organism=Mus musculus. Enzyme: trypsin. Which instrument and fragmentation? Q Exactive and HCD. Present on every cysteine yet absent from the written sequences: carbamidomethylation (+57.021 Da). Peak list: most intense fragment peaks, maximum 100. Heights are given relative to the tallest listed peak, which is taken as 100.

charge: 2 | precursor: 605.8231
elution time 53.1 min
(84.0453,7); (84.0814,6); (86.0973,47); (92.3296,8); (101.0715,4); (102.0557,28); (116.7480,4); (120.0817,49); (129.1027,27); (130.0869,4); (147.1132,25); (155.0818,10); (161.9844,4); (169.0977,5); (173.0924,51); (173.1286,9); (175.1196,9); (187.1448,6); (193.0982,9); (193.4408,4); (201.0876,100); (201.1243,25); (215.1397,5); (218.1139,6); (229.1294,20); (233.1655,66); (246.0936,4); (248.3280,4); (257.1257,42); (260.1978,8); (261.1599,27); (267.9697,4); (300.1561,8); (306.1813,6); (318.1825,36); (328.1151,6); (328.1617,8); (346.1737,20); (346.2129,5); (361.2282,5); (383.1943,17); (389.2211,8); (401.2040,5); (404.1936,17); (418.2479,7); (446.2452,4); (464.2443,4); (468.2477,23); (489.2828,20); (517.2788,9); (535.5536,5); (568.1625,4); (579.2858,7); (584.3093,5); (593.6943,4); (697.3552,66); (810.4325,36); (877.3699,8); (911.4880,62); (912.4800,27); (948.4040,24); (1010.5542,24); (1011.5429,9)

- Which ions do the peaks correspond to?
  y_1 147.1132 | y_4 468.2477 | y_6 697.3552 | y_7 810.4325 | y_8 911.4880 | y_9 1010.5542 | b_2 201.0876 | b_3 300.1561 | b_4 401.2040 | y_1-H2O 129.1027 | y_1-NH3 130.0869 | b_4-H2O 383.1943 | a_2 173.0924 | internal VT-CO 173.1286 | internal TI-CO 187.1448 | internal VT 201.1243 | internal TI 215.1397 | immonium E-H2O 84.0453 | immonium K-NH3 84.0814 | immonium L/I 86.0973 | immonium Q 101.0715 | immonium E 102.0557

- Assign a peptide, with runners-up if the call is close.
  AEVTITQGTYK
Confidence: 99%
Lower-ranked matches: none

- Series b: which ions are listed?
  b2, b3 and b4.

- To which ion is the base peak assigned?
  m/z 201.0876 represents b_2, namely the first 2 residues (AE), charge 1+.